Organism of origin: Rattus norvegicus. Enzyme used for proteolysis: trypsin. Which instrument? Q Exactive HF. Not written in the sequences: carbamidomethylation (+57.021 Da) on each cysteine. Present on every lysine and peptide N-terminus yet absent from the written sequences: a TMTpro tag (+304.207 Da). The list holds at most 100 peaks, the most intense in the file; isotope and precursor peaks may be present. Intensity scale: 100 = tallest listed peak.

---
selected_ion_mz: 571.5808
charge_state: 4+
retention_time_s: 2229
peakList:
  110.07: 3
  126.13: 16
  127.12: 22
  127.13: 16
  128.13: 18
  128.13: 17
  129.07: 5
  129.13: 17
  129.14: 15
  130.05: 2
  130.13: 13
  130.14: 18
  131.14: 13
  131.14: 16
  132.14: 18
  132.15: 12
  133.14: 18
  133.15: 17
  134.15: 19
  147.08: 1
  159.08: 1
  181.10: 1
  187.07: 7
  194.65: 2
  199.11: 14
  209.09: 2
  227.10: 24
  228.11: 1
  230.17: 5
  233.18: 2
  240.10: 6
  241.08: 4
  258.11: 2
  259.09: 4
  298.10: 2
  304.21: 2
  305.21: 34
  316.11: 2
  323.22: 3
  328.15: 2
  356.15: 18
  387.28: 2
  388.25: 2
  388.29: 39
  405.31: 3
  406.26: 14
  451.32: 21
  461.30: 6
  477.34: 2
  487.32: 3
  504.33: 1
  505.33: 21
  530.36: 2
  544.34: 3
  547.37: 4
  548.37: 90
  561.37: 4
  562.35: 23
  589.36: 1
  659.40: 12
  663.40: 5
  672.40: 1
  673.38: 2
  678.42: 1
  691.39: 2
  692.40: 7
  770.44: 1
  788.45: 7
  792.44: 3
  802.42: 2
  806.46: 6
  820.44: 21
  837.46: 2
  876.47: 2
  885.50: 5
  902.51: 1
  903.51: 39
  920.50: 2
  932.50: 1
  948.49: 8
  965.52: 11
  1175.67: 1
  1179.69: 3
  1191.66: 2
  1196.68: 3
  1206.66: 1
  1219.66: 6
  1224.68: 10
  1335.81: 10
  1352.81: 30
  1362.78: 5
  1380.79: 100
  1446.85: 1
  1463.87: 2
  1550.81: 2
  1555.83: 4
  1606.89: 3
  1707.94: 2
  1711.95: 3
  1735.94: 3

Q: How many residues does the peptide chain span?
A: The peptide has 12 residues.

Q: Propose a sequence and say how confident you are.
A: TVGEEQKPEEPK
How sure: very high, 99%

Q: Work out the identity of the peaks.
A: 1380.79 (b7); 548.37 (y2); 903.51 (y5); 305.21 (intact tag); 1352.81 (a7); 227.10 (int PE); 562.35 (b3); 127.12 (reporter ion); 505.33 (b2); 451.32 (y1); 820.44 (b5); 134.15 (reporter ion); 130.14 (reporter ion); 356.15 (int PEE); 128.13 (reporter ion); 132.14 (reporter ion); 133.14 (reporter ion); 133.15 (reporter ion); 129.13 (reporter ion); 128.13 (reporter ion); 126.13 (reporter ion); 127.13 (reporter ion); 131.14 (reporter ion); 129.14 (reporter ion); 406.26 (b1); 199.11 (int PE-CO); 130.13 (reporter ion); 131.14 (reporter ion); 659.40 (y3-H2O); 132.15 (reporter ion); 1335.81 (y6); 948.49 (b6); 788.45 (y4-H2O); 187.07 (int GE); 806.46 (y4); 240.10 (int EQ-H2O); 663.40 (a4); 1362.78 (b7-H2O); 885.50 (y5-H2O); 561.37 (int QK); 241.08 (int EE-H2O); 259.09 (int EE); 792.44 (a5); 1735.94 (b10); 544.34 (b3-H2O); 1606.89 (b9); 487.32 (b2-H2O); 530.36 (y2-H2O); 258.11 (int EQ); 477.34 (a2); 298.10 (int GEE-H2O); 209.09 (int PE-H2O); 1707.94 (a10); 802.42 (b5-H2O); 316.11 (int GEE); 691.39 (b4); 920.50 (a6); 673.38 (b4-H2O); 1463.87 (y7); 159.08 (int GE-CO); 1446.85 (y7-NH3); 228.11 (int PE isotope)

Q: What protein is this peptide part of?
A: A-kinase anchor protein 12 (Akap12, Q5QD51), residues 646 to 657.

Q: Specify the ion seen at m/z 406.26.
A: The ion observed at m/z 406.26 is b1. It represents the first residue (T), charge 1+.